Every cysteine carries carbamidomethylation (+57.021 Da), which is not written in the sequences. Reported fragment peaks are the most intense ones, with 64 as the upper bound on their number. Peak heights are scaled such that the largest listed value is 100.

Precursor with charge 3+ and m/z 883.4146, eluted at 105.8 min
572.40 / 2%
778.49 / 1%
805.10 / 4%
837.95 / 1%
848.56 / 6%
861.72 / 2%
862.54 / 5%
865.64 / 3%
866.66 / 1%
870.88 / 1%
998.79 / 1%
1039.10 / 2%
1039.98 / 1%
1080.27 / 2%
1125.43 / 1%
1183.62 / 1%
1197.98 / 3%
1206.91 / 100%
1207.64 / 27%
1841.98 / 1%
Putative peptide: HVPGVYPEDDVEKWFYDTAPQR - probable, 90%
Modifications: none
Molecular formula: C122H170N30O37
Precursor error: -4.7 ppm
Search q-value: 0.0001
Protein: Thioesterase superfamily protein (NWMN_1816, A0A0H3K973)
Organism: Staphylococcus aureus
Fragment ions:
ion	m/z
y5	572.40
y20^3+	805.10
b8-NH3	862.54
y17^2+	1080.27
y9	1183.62
y20^2+	1206.91

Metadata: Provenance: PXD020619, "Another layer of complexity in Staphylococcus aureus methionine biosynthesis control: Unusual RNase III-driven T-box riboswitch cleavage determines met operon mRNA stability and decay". The sample was prepared from Staphylococcus aureus subsp. aureus str. Newman. Experimental condition: strain: Newman; material: cells; medium: chemically defined medium without methionine; treatment: methionine addition after methionine deprivation; dose: 10 mM methionine; time: 240 min after methionine addition; method: Orbitrap Elite, label-free. Enzymatic digestion was performed using trypsin. Ions fragmented via CID. MS2 resolution: low (0.5 m/z tolerance).